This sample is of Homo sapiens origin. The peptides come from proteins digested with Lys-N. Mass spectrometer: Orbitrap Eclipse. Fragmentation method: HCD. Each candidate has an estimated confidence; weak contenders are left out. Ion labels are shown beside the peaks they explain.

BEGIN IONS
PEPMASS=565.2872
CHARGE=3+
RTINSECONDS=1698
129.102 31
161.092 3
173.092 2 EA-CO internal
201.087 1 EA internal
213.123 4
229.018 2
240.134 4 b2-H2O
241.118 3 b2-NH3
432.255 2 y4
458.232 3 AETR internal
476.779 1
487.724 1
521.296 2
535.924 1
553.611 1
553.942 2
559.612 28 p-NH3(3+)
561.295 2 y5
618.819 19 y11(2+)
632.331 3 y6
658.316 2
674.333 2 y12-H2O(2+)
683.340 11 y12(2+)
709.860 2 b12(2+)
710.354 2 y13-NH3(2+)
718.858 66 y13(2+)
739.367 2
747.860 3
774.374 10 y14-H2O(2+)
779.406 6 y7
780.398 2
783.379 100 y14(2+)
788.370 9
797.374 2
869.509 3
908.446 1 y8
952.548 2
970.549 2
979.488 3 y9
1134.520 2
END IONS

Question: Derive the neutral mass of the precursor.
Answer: 1692.840 Da, i.e. (m/z − 1.00728) × 3.

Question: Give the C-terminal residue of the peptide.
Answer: A, that is, alanine.

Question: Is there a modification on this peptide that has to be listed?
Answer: None.

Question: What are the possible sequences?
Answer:
1) KEAETRAEFAERSVA (0.99)